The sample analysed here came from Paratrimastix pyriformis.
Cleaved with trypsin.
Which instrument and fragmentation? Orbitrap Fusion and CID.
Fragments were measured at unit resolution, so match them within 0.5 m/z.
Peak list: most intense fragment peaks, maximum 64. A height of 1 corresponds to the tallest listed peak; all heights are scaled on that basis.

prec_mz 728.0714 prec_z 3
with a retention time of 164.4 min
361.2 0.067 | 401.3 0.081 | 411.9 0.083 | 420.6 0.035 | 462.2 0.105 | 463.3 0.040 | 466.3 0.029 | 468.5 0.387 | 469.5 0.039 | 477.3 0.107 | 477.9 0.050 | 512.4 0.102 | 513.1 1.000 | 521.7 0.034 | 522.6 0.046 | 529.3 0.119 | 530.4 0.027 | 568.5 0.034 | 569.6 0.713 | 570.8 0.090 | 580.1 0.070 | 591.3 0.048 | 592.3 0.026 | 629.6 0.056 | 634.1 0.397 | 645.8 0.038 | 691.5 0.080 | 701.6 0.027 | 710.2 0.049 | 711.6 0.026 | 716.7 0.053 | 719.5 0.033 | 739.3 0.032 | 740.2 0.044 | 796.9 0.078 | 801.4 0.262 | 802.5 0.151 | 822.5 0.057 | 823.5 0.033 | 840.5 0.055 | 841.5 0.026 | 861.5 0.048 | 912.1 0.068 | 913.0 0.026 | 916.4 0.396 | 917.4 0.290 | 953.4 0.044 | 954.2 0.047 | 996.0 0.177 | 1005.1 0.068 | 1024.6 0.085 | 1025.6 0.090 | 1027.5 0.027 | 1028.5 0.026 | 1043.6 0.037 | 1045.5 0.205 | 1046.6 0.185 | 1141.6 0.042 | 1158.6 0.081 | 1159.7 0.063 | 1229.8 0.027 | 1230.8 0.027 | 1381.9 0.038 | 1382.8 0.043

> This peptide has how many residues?
17 residues in total.

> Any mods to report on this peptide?
Yes, the peptide bears a TMT 6/10/11-plex tag on the N-terminus.

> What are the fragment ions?
361.2 = y(2); 462.2 = y(3); 591.3 = y(4); 801.4 = y(6); 401.3 = y(6)++; 916.4 = y(7); 1045.5 = y(8); 1158.6 = y(9); 529.3 = b(3); 840.5 = b(6); 477.3 = b(7)++; 1024.6 = b(8); 513.1 = b(8)++; 569.6 = b(9)++; 634.1 = b(10)++; 1381.9 = b(11); 691.5 = b(11)++; 1027.5 = y(8)-H2O; 822.5 = b(6)-H2O; 463.3 = y(3) M+1; 530.4 = b(3) M+1; 802.5 = y(6) M+1; 823.5 = b(6)-H2O M+1; 841.5 = b(6) M+1; 917.4 = y(7) M+1; 1159.7 = y(9) M+1

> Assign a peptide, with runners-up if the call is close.
[TMT6plex]-DLAPLTLAIEDPIETWR
Certainty: very strong, 99%
Other candidates: nothing close

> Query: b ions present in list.
b3, b6, b7, b8, b9, b10 and b11.